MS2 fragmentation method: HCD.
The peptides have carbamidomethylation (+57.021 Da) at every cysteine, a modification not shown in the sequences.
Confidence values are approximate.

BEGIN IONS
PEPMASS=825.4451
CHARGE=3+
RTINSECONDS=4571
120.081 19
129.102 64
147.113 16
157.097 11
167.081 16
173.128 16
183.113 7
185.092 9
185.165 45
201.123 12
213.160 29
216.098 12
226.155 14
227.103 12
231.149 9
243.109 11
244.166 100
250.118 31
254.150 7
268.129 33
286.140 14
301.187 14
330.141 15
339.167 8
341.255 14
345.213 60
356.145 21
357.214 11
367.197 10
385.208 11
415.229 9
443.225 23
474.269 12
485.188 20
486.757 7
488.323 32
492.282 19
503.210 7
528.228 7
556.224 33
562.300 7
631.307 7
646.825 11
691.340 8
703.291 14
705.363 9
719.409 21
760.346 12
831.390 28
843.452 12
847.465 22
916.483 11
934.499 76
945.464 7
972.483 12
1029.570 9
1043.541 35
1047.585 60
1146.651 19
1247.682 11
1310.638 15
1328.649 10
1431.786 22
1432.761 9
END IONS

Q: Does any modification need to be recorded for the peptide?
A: Modifications to report: none.

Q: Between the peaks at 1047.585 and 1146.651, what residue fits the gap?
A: Here the gap is 99.066, a match for valine (V) with its residue mass of 99.068.

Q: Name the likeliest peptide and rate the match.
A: VIKFPEEEAPSTVLSQNLFTPK
Probability: 99%

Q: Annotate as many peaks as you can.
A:
| m/z | ion |
|---|---|
| 147.113 | y1 |
| 244.166 | y2 |
| 345.213 | y3 |
| 492.282 | y4 |
| 719.409 | y6 |
| 847.465 | y7 |
| 934.499 | y8 |
| 1047.585 | y9 |
| 1146.651 | y10 |
| 1431.786 | y13 |
| 213.160 | b2 |
| 341.255 | b3 |
| 488.323 | b4 |
| 486.757 | b8^2+ |
| 1043.541 | b9 |
| 129.102 | y1-H2O |
| 226.155 | y2-H2O |
| 474.269 | y4-H2O |
| 415.229 | y7-H2O^2+ |
| 916.483 | y8-H2O |
| 1029.570 | y9-H2O |
| 705.363 | b13-H2O^2+ |
| 185.165 | a2 |
| 157.097 | int PS-CO |
| 167.081 | int PS-H2O |
| 173.128 | int TV-CO |
| 183.113 | int TV-H2O |
| 185.092 | int PS |
| 201.123 | int TV |
| 216.098 | int SQ |
| 227.103 | int PE |
| 243.109 | int QN |
| 268.129 | int PST-H2O |
| 286.140 | int PST |
| 330.141 | int SQN |
| 356.145 | int PEE |
| 385.208 | int PSTV |
| 443.225 | int LSQN |
| 485.188 | int PEEE |
| 503.210 | int FPEE |
| 556.224 | int PEEEA |
| 120.081 | immonium F |

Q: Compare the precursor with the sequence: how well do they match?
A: Theoretical m/z = 825.4441, thus error = +1.2 ppm.

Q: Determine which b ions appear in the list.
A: b2, b3, b4, b8 and b9.

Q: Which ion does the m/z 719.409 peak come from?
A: The identity of the m/z 719.409 peak is y6: the last 6 residues (NLFTPK), charge 1+.

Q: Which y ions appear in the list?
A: y1, y2, y3, y4, y6, y7, y8, y9, y10 and y13.